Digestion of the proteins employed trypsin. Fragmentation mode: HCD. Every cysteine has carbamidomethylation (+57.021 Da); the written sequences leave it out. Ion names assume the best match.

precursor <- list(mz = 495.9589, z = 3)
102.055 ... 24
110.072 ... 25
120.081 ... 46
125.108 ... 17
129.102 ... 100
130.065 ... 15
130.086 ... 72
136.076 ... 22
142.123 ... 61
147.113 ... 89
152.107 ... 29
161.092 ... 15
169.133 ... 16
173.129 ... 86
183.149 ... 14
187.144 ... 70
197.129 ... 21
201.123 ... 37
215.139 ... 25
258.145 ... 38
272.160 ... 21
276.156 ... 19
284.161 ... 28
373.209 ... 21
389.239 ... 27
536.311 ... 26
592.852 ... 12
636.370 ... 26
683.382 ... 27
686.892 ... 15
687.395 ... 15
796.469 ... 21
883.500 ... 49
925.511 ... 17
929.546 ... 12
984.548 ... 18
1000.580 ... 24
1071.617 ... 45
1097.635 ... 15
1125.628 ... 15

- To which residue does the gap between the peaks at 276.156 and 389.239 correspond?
  A difference of 113.083 is observed; it matches leucine or isoleucine (L/I), residue mass 113.084.

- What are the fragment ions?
  147.11: y1+; 276.16: y2+; 389.24: y3+; 929.55: y8+; 1000.58: y9+; 1071.62: y10+; 536.31: y10++; 592.85: y11++; 636.37: y12++; 686.89: y13++; 215.14: b2+; 1097.64: b11+; 129.10: y1-H2O+; 130.09: y1-NH3+; 258.15: y2-H2O+; 197.13: b2-H2O+; 284.16: b3-H2O+; 187.14: a2+; 173.13: int. SL-CO; 201.12: int. SL; 272.16: int. SLA; 373.21: int. TSLA; 102.06: Imm-E; 687.40: y13++ 13C

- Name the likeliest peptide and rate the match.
  LTSLAALRVGDLEK
Estimated probability: 0.99